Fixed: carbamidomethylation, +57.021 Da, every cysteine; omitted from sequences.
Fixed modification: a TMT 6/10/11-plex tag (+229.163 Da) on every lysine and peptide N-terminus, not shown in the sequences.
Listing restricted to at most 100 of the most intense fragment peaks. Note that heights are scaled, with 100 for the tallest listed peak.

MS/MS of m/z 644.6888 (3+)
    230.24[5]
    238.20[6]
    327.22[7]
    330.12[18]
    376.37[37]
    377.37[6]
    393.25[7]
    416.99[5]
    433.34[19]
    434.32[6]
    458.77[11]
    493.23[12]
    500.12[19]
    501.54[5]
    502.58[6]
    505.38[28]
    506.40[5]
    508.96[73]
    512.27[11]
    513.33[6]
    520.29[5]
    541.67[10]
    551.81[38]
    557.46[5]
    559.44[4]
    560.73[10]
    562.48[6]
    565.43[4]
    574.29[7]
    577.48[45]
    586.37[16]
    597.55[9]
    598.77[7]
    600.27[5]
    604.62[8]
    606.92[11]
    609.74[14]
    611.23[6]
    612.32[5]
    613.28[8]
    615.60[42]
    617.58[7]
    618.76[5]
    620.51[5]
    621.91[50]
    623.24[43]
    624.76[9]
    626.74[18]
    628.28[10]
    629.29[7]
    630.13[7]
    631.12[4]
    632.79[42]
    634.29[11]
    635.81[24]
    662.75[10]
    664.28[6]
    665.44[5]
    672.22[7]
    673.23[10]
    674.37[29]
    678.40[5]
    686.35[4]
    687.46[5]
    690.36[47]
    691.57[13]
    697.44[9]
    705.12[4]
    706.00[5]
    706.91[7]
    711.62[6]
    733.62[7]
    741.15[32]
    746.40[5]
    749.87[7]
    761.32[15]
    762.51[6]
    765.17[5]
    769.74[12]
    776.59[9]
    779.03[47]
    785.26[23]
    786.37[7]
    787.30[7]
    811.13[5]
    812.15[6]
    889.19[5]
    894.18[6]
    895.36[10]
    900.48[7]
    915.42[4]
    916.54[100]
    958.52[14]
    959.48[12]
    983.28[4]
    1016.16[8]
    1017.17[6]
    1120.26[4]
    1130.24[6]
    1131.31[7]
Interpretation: ELEALMPSAAGQEK [near certain]
PTMs: only the fixed ones
Calculated monoisotopic mass: 1931.0440 Da
Matched intensity: 35%
Backbone bonds with an ion: 6 of 13
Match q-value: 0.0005
Taxon: Homo sapiens
Marked peaks:
916.54 b6
508.96 y8²⁺
621.91 b10²⁺
779.03 b13²⁺
690.36 y4
577.48 b9-H2O²⁺
376.37 y1
505.38 y2
586.37 b9²⁺
761.32 y5
574.29 y9²⁺
762.51 y5 iso1
377.37 y1 iso1
506.40 y2 iso1

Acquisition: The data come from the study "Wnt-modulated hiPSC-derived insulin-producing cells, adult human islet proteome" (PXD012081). Material from Homo sapiens was analysed. Conditions of this sample: run type: fraction series; material: hiPSC-derived pancreatic endocrine cells and adult pancreatic islets (mixed in TMT pool); extract: basic pH reversed-phase peptide fraction. The enzyme used for digestion was trypsin. Acquired on Orbitrap Fusion with CID. Low-resolution MS/MS; allow 0.5 m/z on fragment masses.